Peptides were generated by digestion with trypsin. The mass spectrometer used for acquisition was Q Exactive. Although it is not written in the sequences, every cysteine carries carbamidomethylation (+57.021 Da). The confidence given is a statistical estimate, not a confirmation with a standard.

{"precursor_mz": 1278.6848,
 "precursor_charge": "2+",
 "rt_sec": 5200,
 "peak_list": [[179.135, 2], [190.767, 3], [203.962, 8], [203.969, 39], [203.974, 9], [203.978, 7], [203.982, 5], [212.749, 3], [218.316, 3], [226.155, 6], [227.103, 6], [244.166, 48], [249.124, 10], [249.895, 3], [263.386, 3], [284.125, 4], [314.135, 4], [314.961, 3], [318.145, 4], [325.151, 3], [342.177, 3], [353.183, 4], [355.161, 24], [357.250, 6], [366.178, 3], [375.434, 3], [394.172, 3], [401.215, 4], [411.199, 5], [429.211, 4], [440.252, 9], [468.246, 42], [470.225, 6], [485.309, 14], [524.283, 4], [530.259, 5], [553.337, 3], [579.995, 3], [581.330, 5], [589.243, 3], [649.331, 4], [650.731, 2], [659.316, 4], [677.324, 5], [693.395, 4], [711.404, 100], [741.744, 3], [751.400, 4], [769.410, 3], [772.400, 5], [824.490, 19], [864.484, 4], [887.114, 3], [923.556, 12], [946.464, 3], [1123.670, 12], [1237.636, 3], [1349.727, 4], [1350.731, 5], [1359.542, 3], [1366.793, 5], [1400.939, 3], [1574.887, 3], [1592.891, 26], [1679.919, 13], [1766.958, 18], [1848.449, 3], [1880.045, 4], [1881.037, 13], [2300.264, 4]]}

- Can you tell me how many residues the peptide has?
  It contains 26 residues.

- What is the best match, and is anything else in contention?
  FTSQGGVLSSPESGVSIVIPEGAIPK [near certain, 99%]

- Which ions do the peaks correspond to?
  y2-H2O+ = 226.155 | internal PE = 227.103 | y2+ = 244.166 | b2+ = 249.124 | internal PEG = 284.125 | internal SPE = 314.135 | b3-H2O+ = 318.145 | internal QGGV = 342.177 | internal PEGA = 355.161 | y3+ = 357.250 | internal PEGAI = 468.246 | internal PESGV = 470.225 | y5+ = 485.309 | a7+ = 649.331 | b7-H2O+ = 659.316 | b7+ = 677.324 | y7-H2O+ = 693.395 | y7+ = 711.404 | b8-H2O+ = 772.400 | y8+ = 824.490 | y9+ = 923.556 | b10-H2O+ = 946.464 | y11+ = 1123.670 | y14+ = 1366.793 | y16-H2O+ = 1574.887 | y16+ = 1592.891 | y17+ = 1679.919 | y18+ = 1766.958 | y19+ = 1880.045

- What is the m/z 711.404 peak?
  Identity of m/z 711.404: y7+ - the last 7 residues (PEGAIPK), charge 1+.

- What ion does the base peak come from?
  Peak m/z 711.404 -> y7+: the last 7 residues (PEGAIPK), charge 1+.